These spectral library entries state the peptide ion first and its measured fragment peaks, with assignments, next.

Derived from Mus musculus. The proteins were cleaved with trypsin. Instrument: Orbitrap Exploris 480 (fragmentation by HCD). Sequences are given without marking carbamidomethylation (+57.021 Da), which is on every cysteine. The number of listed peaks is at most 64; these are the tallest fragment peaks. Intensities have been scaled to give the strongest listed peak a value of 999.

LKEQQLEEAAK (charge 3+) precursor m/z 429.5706
110.071   130,
129.066   62,
129.102   435 (y1-H2O),
130.087   73 (y1-NH3),
136.076   43,
147.113   180 (y1),
157.134   999,
173.129   100,
175.119   318,
185.129   292,
203.645   78,
218.151   92 (y2),
240.098   117,
242.150   83,
244.165   117,
245.164   111,
257.125   58,
259.161   41,
272.172   44,
286.152   57,
289.187   75 (y3),
303.178   184,
313.189   64,
314.183   45,
319.673   39,
327.688   289,
328.684   78,
336.694   57,
348.209   47,
352.827   63,
353.181   46,
369.224   39,
393.236   36,
393.737   39,
400.225   58,
409.175   36,
414.847   179,
416.262   257,
418.228   121 (y4),
420.732   43,
424.719   43,
499.287   45 (b4),
508.760   146,
516.312   56,
527.297   65,
529.259   80 (y5-H2O),
544.321   523,
547.271   228 (y5),
566.274   262,
567.269   65,
578.798   111 (y10-NH3^2),
587.308   138 (y10^2),
613.303   41,
614.307   48,
627.352   57 (b5),
631.798   41,
638.337   42,
654.369   60,
655.356   266,
658.375   50,
660.360   101 (y6),
672.380   822,
680.324   37,
702.387   41
P(correct): 99%

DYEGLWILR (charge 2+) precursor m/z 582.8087
110.071   20,
120.081   165,
129.103   46,
130.087   16,
133.043   17,
136.076   141 (immonium Y),
157.097   24,
159.092   54 (immonium W),
166.086   35,
169.098   20,
175.119   106 (y1),
183.149   27,
187.071   27 (internal EG),
187.108   57,
191.082   32,
199.181   18 (internal IL-CO),
201.125   16,
206.081   19,
215.103   39,
227.176   20 (internal IL),
229.119   43,
233.092   38,
233.165   24,
234.076   18,
251.069   23,
251.103   999 (a2),
251.137   18,
261.087   28 (b2-H2O),
271.178   27 (y2-NH3),
279.098   220 (b2),
288.203   103 (y2),
293.115   22 (internal YE),
319.166   15,
347.164   16,
357.193   18 (internal GLW),
362.171   42,
401.286   113 (y3),
408.140   39 (b3),
412.210   30,
442.170   25,
444.204   14,
447.151   21 (b4-H2O),
465.158   57 (b4),
465.748   17,
468.222   25,
528.815   15,
587.367   390 (y4),
618.334   73,
689.375   85,
697.365   15,
700.450   83 (y5),
707.384   17,
726.375   36,
757.473   609 (y6),
802.452   43,
823.417   99,
868.502   79 (y7-H2O),
886.292   20,
886.516   576 (y7),
949.521   27,
972.473   27 (b8-H2O),
997.479   15,
1059.556   27,
1068.537   16
P(correct): 99%

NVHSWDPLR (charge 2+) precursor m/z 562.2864
110.071   702 (immonium H),
120.081   245,
129.102   549,
130.086   178,
136.076   317,
147.113   310,
170.093   89,
171.113   97,
175.120   451 (y1),
186.124   387 (a2),
189.069   193,
201.123   91,
225.098   133 (internal HS),
233.129   94,
272.173   445,
285.134   106,
288.203   122 (y2),
333.168   184 (b3-H2O),
351.178   238 (b3),
385.196   85,
385.257   999 (y3),
388.220   155,
442.245   95,
446.725   251 (y7-H2O^2),
455.731   772 (y7^2),
476.259   129,
488.323   103,
510.256   209,
511.256   285,
526.208   154 (internal HSWD),
532.289   176,
533.282   108,
544.769   90,
553.285   92 (prec-H2O^2),
553.774   166 (prec-NH3^2),
567.765   115,
603.349   113,
631.345   108,
686.362   238 (y5),
691.839   126,
692.345   145,
701.371   89,
718.373   117,
739.312   188 (b6),
741.208   197,
760.392   92,
761.390   202,
766.388   180,
773.396   659 (y6),
776.898   125,
805.407   356,
838.434   104,
850.406   108,
851.400   114,
854.304   122,
879.472   116,
883.480   211,
910.452   519 (y7),
923.450   93,
924.449   340,
934.451   138,
991.468   485,
1024.410   445,
1025.399   212
P(correct): 99%